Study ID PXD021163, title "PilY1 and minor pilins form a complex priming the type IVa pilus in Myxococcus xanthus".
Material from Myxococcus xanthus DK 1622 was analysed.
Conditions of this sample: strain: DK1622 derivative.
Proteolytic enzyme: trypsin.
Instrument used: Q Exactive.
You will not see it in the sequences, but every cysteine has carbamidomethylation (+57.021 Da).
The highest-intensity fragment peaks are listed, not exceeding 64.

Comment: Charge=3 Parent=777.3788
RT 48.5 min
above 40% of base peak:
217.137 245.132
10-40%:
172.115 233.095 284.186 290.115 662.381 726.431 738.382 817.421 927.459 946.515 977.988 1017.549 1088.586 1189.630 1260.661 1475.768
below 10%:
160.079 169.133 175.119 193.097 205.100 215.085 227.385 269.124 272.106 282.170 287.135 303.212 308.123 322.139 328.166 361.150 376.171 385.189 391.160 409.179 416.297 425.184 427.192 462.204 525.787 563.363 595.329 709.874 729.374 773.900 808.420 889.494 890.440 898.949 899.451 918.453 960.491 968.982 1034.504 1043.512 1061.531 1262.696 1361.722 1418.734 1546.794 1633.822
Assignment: MLMTGYSAGGTATAAGYYFLRK
P(correct): 99%
Other candidates: -
Modifications: none
Elemental formula: C105H160N26O30S2
Calculated monoisotopic mass: 2329.1235 Da
Cleavages seen: 19 of 21
From protein: Pectinacetylesterase (MXAN_5485, Q1D145)
Location: 195-216
Protein's organism: Myxococcus xanthus
Residues the ladder does not order: M1-L2, R21-K22
Fragment matches: 303.21 y2+; 416.30 y3+; 563.36 y4+; 726.43 y5+; 889.49 y6+; 946.52 y7+; 1017.55 y8+; 1088.59 y9+; 1189.63 y10+; 595.33 y10++; 1260.66 y11+; 1361.72 y12+; 1418.73 y13+; 709.87 y13++; 1475.77 y14+; 738.38 y14++; 1546.79 y15+; 773.90 y15++; 1633.82 y16+; 817.42 y16++; 898.95 y17++; 927.46 y18++; 977.99 y19++; 1043.51 y20++; 245.13 b2+; 376.17 b3+; 729.37 y14-H2O++; 808.42 y16-H2O++; 890.44 y17-NH3++; 918.45 y18-H2O++; 968.98 y19-H2O++; 1034.50 y20-H2O++; 217.14 a2+; 205.10 internal MT-CO; 215.09 internal MT-H2O; 233.10 internal MT; 272.11 internal MTG-H2O; 287.14 internal AGGT; 290.12 internal MTG; 308.12 internal GYS; 322.14 internal TGY